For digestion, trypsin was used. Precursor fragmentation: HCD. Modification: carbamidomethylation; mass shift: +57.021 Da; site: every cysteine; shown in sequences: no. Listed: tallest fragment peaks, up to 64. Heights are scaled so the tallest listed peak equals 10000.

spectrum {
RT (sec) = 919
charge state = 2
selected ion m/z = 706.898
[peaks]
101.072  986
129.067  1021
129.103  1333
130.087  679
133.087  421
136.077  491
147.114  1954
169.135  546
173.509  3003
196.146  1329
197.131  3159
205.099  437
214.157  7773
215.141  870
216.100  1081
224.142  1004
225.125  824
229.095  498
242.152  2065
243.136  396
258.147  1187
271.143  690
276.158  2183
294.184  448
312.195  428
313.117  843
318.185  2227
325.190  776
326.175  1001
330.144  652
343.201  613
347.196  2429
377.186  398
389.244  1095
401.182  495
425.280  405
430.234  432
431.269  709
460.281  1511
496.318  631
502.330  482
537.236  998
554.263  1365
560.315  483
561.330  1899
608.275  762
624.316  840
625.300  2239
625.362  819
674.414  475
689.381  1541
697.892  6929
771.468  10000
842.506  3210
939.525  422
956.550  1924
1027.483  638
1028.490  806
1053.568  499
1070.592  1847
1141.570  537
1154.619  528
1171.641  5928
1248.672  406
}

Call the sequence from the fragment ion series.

In neutral form, the 2+ precursor at m/z 706.898 has a mass of 1411.781 Da.

The y series goes from the C-terminus, and its starting value is water plus a proton (19.018):
y1 147.114: +128.096 = K
y2 276.158: +129.044 = E
y3 347.196: +71.038 = A
y4 460.281: +113.085 = L/I
y5 561.330: +101.049 = T
y6 674.414: +113.084 = L/I
y7 771.468: +97.054 = P
y8 842.506: +71.038 = A
y9 956.550: +114.044 = N
y10 1070.592: +114.042 = N
y11 1171.641: +101.049 = T
Step from the final y ion to the whole peptide (MH+): 241.15 = possibly L/I + Q

b ladder (N-terminus first), start = proton (1.007):
b2 242.152: +241.145 = possibly L/I + Q
b3 343.201: +101.049 = T

Result: [gap 241.145]TNNAPLTLAEK, incomplete where a mass is shown. L stands for leucine or isoleucine, which have the same mass.

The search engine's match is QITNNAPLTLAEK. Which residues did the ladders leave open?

241.145 = QI (calculated 241.143)
Calculated mass 1411.767 Da; observed 1411.781 Da.

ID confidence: 0.99
Annotation:
771.468 → y7
214.157 → a2
697.892 → precursor-H2O++
1171.641 → y11
842.506 → y8
197.131 → internal IT-H2O
347.196 → y3
625.300 → b6-NH3
276.158 → y2
242.152 → b2
147.114 → y1
956.550 → y9
561.330 → y5
1070.592 → y10
460.281 → y4
554.263 → b5-NH3
129.103 → y1-H2O
258.147 → y2-H2O
216.100 → internal TN
224.142 → b2-H2O
326.175 → b3-NH3
101.072 → a1
215.141 → internal IT
624.316 → b6-H2O
225.125 → b2-NH3
625.362 → internal PLTLAE
325.190 → b3-H2O
130.087 → y1-NH3
330.144 → internal TNN
496.318 → internal PLTLA
343.201 → b3
1154.619 → y11-NH3
1053.568 → y10-NH3
229.095 → internal NN
401.182 → internal TNNA
674.414 → y6
294.184 → internal PLT-H2O
312.195 → internal PLT
939.525 → y9-NH3
1248.672 → b12-H2O
425.280 → internal PLTL